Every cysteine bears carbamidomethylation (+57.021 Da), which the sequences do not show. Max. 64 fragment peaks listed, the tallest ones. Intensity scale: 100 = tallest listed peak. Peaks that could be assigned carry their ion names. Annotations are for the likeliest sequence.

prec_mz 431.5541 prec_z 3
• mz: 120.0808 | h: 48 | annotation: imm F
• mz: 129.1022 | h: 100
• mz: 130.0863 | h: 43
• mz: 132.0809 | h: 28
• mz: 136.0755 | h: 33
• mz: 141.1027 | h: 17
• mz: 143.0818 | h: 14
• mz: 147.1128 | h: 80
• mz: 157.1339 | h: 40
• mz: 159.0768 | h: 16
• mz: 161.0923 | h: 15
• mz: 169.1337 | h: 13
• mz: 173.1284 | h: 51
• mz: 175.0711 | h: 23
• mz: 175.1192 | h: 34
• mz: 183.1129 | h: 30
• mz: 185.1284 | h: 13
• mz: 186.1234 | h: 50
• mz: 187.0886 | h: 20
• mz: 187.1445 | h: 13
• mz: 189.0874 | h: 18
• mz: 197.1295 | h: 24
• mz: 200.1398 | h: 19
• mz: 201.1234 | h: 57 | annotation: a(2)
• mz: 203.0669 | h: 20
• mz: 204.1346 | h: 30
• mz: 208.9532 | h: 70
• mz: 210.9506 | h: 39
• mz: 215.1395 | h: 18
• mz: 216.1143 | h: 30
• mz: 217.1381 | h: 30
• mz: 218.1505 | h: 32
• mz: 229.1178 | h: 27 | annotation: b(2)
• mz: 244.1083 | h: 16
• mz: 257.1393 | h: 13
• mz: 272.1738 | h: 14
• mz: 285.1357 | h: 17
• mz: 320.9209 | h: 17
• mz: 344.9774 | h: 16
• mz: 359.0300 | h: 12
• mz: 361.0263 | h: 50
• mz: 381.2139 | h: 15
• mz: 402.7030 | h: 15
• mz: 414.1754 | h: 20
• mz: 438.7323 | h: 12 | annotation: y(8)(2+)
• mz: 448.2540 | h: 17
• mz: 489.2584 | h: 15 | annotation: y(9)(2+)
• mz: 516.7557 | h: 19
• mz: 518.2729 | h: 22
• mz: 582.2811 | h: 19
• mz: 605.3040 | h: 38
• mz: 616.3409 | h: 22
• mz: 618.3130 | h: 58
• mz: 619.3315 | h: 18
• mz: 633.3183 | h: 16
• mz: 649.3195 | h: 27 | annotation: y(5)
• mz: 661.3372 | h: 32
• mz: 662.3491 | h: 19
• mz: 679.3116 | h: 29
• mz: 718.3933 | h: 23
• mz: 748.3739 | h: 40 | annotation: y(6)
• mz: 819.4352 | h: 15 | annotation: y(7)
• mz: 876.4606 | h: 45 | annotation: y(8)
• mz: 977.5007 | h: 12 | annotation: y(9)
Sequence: VESTGAVPEFKE
Confidence in the match: 55%
Not ruled out: none

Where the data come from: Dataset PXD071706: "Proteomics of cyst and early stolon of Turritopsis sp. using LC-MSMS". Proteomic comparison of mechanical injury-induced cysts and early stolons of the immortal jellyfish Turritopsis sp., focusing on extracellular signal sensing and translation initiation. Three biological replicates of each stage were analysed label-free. Sample details: organism: Turritopsis sp; material: cyst; treatment: mechanical injury. enzyme=trypsin. Fragmentation was carried out by HCD, with LTQ Orbitrap as the instrument.